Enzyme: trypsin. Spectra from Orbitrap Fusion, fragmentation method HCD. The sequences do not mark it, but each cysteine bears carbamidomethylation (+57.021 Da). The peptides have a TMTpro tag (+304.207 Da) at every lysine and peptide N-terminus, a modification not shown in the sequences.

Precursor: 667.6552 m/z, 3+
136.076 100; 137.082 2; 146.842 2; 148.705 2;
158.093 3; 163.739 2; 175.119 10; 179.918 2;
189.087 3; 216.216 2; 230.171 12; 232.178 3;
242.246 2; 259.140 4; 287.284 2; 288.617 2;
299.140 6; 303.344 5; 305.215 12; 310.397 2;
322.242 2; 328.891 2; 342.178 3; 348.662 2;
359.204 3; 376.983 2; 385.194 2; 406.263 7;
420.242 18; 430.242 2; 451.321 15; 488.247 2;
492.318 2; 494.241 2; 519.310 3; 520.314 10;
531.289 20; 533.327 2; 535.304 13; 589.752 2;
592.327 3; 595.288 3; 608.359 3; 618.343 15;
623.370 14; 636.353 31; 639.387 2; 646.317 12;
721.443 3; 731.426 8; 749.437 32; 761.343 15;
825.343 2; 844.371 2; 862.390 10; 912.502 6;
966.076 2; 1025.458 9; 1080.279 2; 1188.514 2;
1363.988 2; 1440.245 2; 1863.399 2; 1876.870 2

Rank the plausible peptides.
{"TETLYYTDDTAM[+15.9949]TR": 0.99}

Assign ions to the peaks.
175.119 (y1 +R), 494.241 (y4 +AM[+15.9949]T), 595.288 (y5 +T), 825.343 (y7 +DD), 406.263 (b1 +T), 535.304 (b2 +E), 636.353 (b3 +T), 749.437 (b4 +L), 912.502 (b5 +Y), 158.093 (y1-NH3), 259.140 (y2-NH3), 359.204 (y3-CH4SO), 430.242 (y4-CH4SO), 531.289 (y5-CH4SO), 646.317 (y6-CH4SO), 761.343 (y7-CH4SO), 862.390 (y8-CH4SO), 1025.458 (y9-CH4SO), 1188.514 (y10-CH4SO), 618.343 (b3-H2O), 731.426 (b4-H2O), 608.359 (a3), 721.443 (a4), 136.076 (immonium Y), 305.215 (whole tag)

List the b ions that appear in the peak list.
b1, b2, b3, b4 and b5.

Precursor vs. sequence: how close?
Taking 667.6529 as the calculated m/z, the error equals +3.4 ppm.

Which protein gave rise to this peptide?
ADP-ribosylhydrolase ARH3 (Adprs, F7FP45), residues 76 to 89.